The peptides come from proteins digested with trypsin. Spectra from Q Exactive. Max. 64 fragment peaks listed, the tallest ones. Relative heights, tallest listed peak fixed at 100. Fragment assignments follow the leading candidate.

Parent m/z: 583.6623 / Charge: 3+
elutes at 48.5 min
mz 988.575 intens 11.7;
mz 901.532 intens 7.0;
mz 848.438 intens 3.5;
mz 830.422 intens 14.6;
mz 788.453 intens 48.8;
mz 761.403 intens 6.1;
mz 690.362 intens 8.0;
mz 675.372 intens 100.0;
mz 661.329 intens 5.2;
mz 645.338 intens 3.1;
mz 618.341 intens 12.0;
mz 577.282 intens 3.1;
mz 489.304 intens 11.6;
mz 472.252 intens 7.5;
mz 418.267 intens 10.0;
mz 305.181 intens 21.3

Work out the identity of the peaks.
305.181 = y3, 418.267 = y4, 472.252 = b5, 489.304 = y5, 618.341 = y6, 675.372 = y7, 690.362 = b7, 761.403 = b8, 788.453 = y8, 830.422 = b9-H2O, 848.438 = b9, 901.532 = y9, 988.575 = y10

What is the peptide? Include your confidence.
VAMIGFAASLLGEALTGK - 0.99

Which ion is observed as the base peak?
m/z 675.372 is assigned as y7, that is, the last 7 residues (GEALTGK), charge 1+.

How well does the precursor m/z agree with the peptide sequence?
Theoretical m/z = 583.6587, thus error = +6.2 ppm.